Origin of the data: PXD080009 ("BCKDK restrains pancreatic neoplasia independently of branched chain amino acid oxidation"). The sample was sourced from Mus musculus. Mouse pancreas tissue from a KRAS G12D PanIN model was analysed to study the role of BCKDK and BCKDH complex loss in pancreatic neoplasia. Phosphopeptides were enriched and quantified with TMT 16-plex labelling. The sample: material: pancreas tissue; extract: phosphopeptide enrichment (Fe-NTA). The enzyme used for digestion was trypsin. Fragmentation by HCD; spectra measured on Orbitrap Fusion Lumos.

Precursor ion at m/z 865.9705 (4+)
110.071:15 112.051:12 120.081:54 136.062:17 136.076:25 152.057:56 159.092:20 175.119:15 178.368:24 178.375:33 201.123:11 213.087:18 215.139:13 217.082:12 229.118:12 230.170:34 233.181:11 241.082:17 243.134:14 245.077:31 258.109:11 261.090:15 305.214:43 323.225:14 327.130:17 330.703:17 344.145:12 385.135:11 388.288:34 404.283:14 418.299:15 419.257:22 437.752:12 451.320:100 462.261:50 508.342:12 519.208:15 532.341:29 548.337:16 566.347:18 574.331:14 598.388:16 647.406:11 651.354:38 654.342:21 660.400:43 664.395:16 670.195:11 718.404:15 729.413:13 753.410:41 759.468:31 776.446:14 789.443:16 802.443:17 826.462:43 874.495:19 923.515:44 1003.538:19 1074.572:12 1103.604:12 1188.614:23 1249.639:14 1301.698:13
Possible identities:
1. (+304.21)-NIQVDEANLLTWQGLIVPDNPPYDK(+304.21) (confidence 0.99)
Molecular formula: C145[13C]14H248N34[15N]4O47
Precursor mass error: -0.2 ppm
Share of listed intensity explained: 44%
Cleavages seen: 15 of 24
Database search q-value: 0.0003
Species: Mus musculus
Residues whose order the peaks leave open: L10-V17, P18-N20
Assigned peaks: 451.32 y1, 566.35 y2, 729.41 y3, 826.46 y4, 923.52 y5, 462.26 y5^2+, 1249.64 y8, 419.26 b1, 532.34 b2, 660.40 b3, 759.47 b4, 874.50 b5, 1003.54 b6, 1074.57 b7, 1188.61 b8, 1301.70 b9, 548.34 y2-H2O, 327.13 int. PDN, 344.15 int. VDE, 136.08 imm. Y, 159.09 imm. W, 305.21 whole tag